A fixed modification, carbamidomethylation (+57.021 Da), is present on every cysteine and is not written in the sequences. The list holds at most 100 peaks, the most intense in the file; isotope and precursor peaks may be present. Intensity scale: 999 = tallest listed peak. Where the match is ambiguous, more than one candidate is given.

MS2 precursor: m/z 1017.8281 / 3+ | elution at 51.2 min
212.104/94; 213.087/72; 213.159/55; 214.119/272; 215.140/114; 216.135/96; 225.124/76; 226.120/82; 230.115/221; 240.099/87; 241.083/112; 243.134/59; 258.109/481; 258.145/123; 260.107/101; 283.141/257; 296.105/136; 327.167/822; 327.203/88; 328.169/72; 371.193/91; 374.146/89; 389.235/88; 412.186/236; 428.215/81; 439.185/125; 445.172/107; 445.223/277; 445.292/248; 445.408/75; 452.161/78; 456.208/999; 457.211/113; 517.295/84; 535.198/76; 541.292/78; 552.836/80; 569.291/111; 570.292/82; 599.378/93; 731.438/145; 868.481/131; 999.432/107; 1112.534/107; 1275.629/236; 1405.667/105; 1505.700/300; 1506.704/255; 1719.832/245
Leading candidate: (+26.02)-TAQEIVNVCYQTLTEYDEHLTQLEK
Conf.: 40%
Close rivals: something else, 60%
Precursor neutral mass: 3050.462 Da
Ions assigned: 389.24 (y3) | 517.30 (y4) | 731.44 (y6) | 868.48 (y7) | 1112.53 (y9) | 1275.63 (y10) | 1505.70 (y12) | 1719.83 (y14) | 327.17 (b3) | 456.21 (b4) | 569.29 (b5) | 258.15 (y2-H2O) | 439.19 (b4-NH3) | 428.22 (a4) | 541.29 (a5) | 212.10 (internal QT-H2O) | 213.16 (internal IV) | 214.12 (internal VN) | 215.14 (internal TL) | 225.12 (internal EI-H2O) | 230.12 (internal QT) | 240.10 (internal QE-H2O) | 243.13 (internal EI) | 258.11 (internal QE) | 260.11 (internal VC) | 327.20 (internal IVN) | 371.19 (internal QEI) | 374.15 (internal NVC) | 452.16 (internal CYQ) | 328.17 (b3 isotope) | 457.21 (b4 isotope) | 570.29 (b5 isotope) | 1506.70 (y12 isotope)

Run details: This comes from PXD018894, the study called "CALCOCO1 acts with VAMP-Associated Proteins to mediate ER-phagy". Species of origin: Homo sapiens. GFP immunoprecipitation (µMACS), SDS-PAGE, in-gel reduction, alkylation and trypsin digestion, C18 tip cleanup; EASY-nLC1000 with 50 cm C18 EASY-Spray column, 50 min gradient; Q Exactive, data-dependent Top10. Recorded for this sample: strain: Flp-In T-REx HEK293; material: cell lysate; genotype: stable expression of EGFP-CALCOCO1; treatment: bait: EGFP-CALCOCO1; extract: GFP immunoprecipitate. Protein digestion was performed with trypsin. Setup: Q Exactive, HCD.